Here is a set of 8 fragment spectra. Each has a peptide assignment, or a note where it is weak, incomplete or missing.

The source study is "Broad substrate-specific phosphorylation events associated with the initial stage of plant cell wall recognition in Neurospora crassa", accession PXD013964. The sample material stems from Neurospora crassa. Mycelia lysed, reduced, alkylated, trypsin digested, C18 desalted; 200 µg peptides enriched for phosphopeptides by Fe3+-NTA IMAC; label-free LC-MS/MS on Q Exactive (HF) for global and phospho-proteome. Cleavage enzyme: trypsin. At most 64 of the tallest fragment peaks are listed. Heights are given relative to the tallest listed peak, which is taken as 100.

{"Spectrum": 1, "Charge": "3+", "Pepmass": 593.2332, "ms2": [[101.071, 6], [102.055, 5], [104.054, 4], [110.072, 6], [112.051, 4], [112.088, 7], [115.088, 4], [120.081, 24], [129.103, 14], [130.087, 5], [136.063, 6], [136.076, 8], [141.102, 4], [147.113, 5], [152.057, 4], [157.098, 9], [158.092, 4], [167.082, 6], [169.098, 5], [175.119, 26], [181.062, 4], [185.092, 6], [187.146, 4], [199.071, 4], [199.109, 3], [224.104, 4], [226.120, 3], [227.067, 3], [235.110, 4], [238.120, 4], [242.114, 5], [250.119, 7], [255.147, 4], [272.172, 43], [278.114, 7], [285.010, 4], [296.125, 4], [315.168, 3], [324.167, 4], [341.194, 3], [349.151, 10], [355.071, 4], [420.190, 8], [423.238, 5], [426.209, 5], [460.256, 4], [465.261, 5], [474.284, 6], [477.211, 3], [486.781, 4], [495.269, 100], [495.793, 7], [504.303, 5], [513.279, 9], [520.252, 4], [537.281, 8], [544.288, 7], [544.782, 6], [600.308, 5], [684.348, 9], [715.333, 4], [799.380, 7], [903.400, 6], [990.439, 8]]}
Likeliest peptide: QSS[Phospho]NTS[Phospho]LTDFNTFR
Reliability: very weak, 15%
Also possible: QSSNTS[Phospho]LT[Phospho]DFNTFR (very weak, 15%); QSS[Phospho]NTSLT[Phospho]DFNTFR (very weak, 15%); QSSNT[Phospho]SLT[Phospho]DFNTFR (very weak, 10%)
Ions assigned for the leading candidate:
| m/z | ion |
|---|---|
| 175.119 | y1 |
| 423.238 | y3 |
| 537.281 | y4 |
| 684.348 | y5 |
| 799.380 | y6 |
| 158.092 | y1-NH3 |
| 520.252 | y4-NH3 |
| 199.071 | b2-NH3 |
| 101.071 | a1 |
| 112.088 | imm(R-NH3) |
| 120.081 | imm(F) |

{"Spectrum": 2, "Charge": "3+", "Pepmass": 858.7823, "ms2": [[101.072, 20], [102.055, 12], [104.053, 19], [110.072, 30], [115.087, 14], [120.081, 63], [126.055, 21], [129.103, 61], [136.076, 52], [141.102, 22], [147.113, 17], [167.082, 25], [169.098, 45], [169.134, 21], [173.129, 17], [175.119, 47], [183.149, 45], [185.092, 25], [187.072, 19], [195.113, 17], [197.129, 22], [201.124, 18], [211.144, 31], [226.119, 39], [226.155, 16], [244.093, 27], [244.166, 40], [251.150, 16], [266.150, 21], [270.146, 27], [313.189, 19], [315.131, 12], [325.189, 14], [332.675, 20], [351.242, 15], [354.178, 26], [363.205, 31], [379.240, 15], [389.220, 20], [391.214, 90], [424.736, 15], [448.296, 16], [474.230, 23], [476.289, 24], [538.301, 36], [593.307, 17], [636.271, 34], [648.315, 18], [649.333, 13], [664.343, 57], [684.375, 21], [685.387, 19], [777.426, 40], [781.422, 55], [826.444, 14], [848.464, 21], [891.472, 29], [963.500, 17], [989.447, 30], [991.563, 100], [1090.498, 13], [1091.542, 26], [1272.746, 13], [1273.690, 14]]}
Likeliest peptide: KSNSVQS[Phospho]LPSPPPAIPLPPLPSDR
Reliability: very weak, 35%
Also possible: KSNS[Phospho]VQSLPSPPPAIPLPPLPSDR (very weak, 30%); KS[Phospho]NSVQSLPSPPPAIPLPPLPSDR (very weak, 15%); KSNSVQSLPS[Phospho]PPPAIPLPPLPSDR (very weak, 5%)
Ions assigned for the leading candidate:
| m/z | ion |
|---|---|
| 175.119 | y1 |
| 474.230 | y4 |
| 684.375 | y6 |
| 781.422 | y7 |
| 391.214 | y7^2 |
| 991.563 | y9 |
| 1272.746 | y12 |
| 685.387 | y13^2 |
| 777.426 | y15^2 |
| 826.444 | b8-H3PO4 |
| 1090.498 | b10-H2O |
| 848.464 | b17-H3PO4^2 |
| 266.150 | internal-PPA |
| 363.205 | internal-PPPA |
| 476.289 | internal-PPPAI |
| 101.072 | imm(Q) |

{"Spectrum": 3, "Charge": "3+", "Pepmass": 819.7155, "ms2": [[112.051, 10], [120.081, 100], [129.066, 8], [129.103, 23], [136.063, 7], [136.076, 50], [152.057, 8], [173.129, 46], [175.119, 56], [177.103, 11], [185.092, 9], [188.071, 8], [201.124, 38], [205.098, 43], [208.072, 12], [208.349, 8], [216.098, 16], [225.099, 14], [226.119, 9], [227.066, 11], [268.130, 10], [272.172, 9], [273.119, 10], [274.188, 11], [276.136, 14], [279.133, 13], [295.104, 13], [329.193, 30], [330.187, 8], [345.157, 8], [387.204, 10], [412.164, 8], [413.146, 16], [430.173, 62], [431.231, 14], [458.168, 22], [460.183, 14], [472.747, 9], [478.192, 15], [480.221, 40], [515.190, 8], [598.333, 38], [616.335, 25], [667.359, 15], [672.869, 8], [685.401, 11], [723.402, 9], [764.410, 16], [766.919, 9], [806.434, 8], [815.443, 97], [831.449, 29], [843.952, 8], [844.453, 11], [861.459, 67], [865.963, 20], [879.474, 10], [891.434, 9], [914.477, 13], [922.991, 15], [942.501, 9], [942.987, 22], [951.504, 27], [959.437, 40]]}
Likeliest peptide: [Gln->pyro-Glu]-QNS[Phospho]YGNTPSTISMTARPTPSKR
Reliability: very strong, 98%
Modified residues: cyclisation to pyroglutamate on the N-terminus and phosphorylation on S3 | Formula: C99H162N31O38PS | Matched intensity: 35%
Ions assigned:
| m/z | ion |
|---|---|
| 175.119 | y1 |
| 685.401 | y6 |
| 616.335 | y11^2 |
| 672.869 | y12^2 |
| 723.402 | y13^2 |
| 766.919 | y14^2 |
| 815.443 | y15^2 |
| 865.963 | y16^2 |
| 922.991 | y17^2 |
| 951.504 | y18^2 |
| 806.434 | y15-H2O^2 |
| 914.477 | y17-NH3^2 |
| 942.501 | y18-H2O^2 |
| 942.987 | y18-NH3^2 |
| 208.072 | b2-H2O |
| 295.104 | b3-H3PO4 |
| 458.168 | b4-H3PO4 |
| 515.190 | b5-H3PO4 |
| 273.119 | internal-GNT |
| 329.193 | internal-TAR |
| 136.076 | imm(Y) |

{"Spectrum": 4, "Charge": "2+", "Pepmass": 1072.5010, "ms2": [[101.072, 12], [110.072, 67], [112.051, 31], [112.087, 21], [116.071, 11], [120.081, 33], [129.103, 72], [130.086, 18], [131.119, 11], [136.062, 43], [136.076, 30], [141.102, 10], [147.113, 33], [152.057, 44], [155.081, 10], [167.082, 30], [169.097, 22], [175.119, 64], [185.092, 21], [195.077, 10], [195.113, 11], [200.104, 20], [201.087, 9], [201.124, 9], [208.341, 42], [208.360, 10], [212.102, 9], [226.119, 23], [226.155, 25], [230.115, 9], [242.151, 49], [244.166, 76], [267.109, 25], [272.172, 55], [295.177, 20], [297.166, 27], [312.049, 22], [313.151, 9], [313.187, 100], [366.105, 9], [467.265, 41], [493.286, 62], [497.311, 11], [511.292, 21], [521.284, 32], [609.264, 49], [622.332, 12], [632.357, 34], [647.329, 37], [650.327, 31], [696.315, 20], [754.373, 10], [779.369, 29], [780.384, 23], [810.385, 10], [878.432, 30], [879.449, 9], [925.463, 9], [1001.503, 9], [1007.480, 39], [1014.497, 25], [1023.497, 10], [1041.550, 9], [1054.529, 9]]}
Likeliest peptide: LQAAHEEVELQASEPTS[Phospho]PK
Reliability: strong, 90%
Also possible: LQAAHEEVELQASEPT[Phospho]SPK (very weak, 5%)
Modified residues: phosphorylation on S17 | Formula: C88H143N24O36P | Matched intensity: 46%
Ions assigned for the leading candidate:
| m/z | ion |
|---|---|
| 147.113 | y1 |
| 244.166 | y2 |
| 609.264 | y5 |
| 242.151 | b2 |
| 313.187 | b3 |
| 521.284 | b5 |
| 650.327 | b6 |
| 779.369 | b7 |
| 878.432 | b8 |
| 1007.480 | b9 |
| 129.103 | y1-H2O |
| 130.086 | y1-NH3 |
| 226.155 | y2-H2O |
| 511.292 | y5-H3PO4 |
| 295.177 | b3-H2O |
| 493.286 | a5 |
| 622.332 | a6 |
| 366.105 | internal-PTS[Phospho] |
| 101.072 | imm(Q) |
| 110.072 | imm(H) |

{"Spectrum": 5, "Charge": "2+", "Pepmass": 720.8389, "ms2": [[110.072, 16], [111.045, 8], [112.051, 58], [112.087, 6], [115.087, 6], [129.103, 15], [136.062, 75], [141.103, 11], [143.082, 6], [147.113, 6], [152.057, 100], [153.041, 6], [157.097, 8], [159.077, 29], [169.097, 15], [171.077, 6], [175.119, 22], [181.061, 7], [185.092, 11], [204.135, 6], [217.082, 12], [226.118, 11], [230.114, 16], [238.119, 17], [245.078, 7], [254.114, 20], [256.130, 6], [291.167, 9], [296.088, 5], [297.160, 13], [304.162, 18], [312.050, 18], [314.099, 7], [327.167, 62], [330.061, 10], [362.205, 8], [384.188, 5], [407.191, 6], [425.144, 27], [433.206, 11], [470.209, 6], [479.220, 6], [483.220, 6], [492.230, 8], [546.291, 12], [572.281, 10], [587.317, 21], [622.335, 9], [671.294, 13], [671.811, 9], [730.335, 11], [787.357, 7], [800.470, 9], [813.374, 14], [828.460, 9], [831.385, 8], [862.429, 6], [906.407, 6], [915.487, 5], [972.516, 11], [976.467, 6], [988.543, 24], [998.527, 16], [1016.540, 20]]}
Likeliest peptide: RKVEESVSTPAS[Phospho]A
Reliability: strong, 90%
Modified residues: phosphorylation on S12 | Formula: C56H98N17O25P | Matched intensity: 22%
Ions assigned:
| m/z | ion |
|---|---|
| 425.144 | y4 |
| 828.460 | b7 |
| 915.487 | b8 |
| 1016.540 | b9 |
| 159.077 | y2-H3PO4 |
| 230.114 | y3-H3PO4 |
| 327.167 | y4-H3PO4 |
| 998.527 | b9-H2O |
| 988.543 | a9 |
| 112.087 | imm(R-NH3) |

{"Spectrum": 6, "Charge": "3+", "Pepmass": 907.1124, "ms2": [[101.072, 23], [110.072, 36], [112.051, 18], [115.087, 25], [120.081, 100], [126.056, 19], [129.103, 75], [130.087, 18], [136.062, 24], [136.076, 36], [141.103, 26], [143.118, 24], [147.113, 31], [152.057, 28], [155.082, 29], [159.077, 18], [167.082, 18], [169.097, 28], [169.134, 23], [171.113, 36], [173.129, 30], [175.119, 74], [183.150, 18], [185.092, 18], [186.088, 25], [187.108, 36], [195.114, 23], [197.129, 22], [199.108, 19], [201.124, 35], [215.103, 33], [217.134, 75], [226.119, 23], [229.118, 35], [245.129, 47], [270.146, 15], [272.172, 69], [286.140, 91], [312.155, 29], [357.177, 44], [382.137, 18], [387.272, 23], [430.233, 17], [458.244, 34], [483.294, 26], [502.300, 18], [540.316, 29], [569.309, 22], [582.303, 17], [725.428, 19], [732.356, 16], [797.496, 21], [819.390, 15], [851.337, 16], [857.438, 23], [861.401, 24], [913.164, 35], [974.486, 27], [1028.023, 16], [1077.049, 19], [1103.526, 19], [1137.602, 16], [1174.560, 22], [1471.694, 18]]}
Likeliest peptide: GLDLAPPPPSPDT[Phospho]PFPWEGKGPPAAK
Reliability: weak, 55%
Also possible: GLDLAPPPPS[Phospho]PDTPFPWEGKGPPAAK (very weak, 35%)
Ions assigned for the leading candidate:
| m/z | ion |
|---|---|
| 147.113 | y1 |
| 483.294 | y5 |
| 540.316 | y6 |
| 725.428 | y8 |
| 1137.602 | y11 |
| 569.309 | y11^2 |
| 171.113 | b2 |
| 286.140 | b3 |
| 129.103 | y1-H2O |
| 130.087 | y1-NH3 |
| 201.124 | y2-NH3 |
| 1028.023 | y20-H3PO4^2 |
| 143.118 | a2 |
| 120.081 | imm(F) |

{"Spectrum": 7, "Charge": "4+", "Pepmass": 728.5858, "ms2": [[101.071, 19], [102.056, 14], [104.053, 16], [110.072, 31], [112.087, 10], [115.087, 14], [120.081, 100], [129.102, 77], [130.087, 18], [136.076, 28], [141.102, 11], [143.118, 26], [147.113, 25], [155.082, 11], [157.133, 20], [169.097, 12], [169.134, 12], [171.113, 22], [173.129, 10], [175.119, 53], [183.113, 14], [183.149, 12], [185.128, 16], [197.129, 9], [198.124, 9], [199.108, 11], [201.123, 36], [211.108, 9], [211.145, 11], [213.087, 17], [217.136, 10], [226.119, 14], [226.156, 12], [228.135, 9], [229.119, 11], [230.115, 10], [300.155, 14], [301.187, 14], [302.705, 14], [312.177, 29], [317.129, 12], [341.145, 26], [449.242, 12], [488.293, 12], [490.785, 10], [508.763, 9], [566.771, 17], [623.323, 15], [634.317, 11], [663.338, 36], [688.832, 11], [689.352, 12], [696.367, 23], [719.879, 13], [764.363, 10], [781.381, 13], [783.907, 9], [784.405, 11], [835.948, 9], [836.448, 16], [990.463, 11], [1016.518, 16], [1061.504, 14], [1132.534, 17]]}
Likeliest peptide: SSKIADNT[Phospho]PDQLNAMIAANNQNAHHR
Reliability: weak, 55%
Also possible: S[Phospho]SKIADNTPDQLNAMIAANNQNAHHR (very weak, 20%); SS[Phospho]KIADNTPDQLNAMIAANNQNAHHR (very weak, 10%)
Ions assigned for the leading candidate:
| m/z | ion |
|---|---|
| 175.119 | y1 |
| 312.177 | y2 |
| 449.242 | y3 |
| 634.317 | y5 |
| 990.463 | y8 |
| 1061.504 | y9 |
| 1132.534 | y10 |
| 566.771 | y10^2 |
| 623.323 | y11^2 |
| 688.832 | y12^2 |
| 781.381 | y14^2 |
| 300.155 | internal-IAD |
| 317.129 | internal-NAM |
| 341.145 | internal-PDQ |
| 101.071 | imm(Q) |
| 104.053 | imm(M) |
| 110.072 | imm(H) |
| 112.087 | imm(R-NH3) |

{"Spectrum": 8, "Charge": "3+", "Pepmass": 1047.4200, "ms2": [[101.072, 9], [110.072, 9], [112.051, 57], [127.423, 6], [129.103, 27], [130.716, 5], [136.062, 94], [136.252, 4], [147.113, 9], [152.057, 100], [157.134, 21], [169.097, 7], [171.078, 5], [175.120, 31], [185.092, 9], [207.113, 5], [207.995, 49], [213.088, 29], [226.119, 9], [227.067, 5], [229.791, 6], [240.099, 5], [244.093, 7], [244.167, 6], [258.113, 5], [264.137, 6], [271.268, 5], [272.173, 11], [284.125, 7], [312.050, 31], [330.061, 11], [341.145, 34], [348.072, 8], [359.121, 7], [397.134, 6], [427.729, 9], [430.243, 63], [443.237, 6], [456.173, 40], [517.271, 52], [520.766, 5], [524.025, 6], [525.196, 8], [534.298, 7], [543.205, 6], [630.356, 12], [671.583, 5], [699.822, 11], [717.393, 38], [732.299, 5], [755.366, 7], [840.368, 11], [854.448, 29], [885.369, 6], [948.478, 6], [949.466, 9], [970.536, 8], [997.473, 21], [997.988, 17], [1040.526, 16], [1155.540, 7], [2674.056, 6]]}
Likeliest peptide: IAPDQDS[Phospho]TSADEDTSENEDGEHSLSPGTR
Reliability: very weak, 25%
Also possible: IAPDQDSTS[Phospho]ADEDTSENEDGEHSLSPGTR (very weak, 20%); IAPDQDSTSADEDTS[Phospho]ENEDGEHSLSPGTR (very weak, 20%); IAPDQDST[Phospho]SADEDTSENEDGEHSLSPGTR (very weak, 10%)
Ions assigned for the leading candidate:
| m/z | ion |
|---|---|
| 175.120 | y1 |
| 430.243 | y4 |
| 517.271 | y5 |
| 630.356 | y6 |
| 717.393 | y7 |
| 854.448 | y8 |
| 427.729 | y8^2 |
| 1040.526 | y10 |
| 520.766 | y10^2 |
| 1155.540 | y11 |
| 699.822 | y13^2 |
| 207.113 | y4-NH3^2 |
| 157.134 | a2 |
| 284.125 | internal-APD |
| 341.145 | internal-PDQ |
| 359.121 | internal-DQD |
| 456.173 | internal-PDQD |
| 101.072 | imm(Q) |
| 110.072 | imm(H) |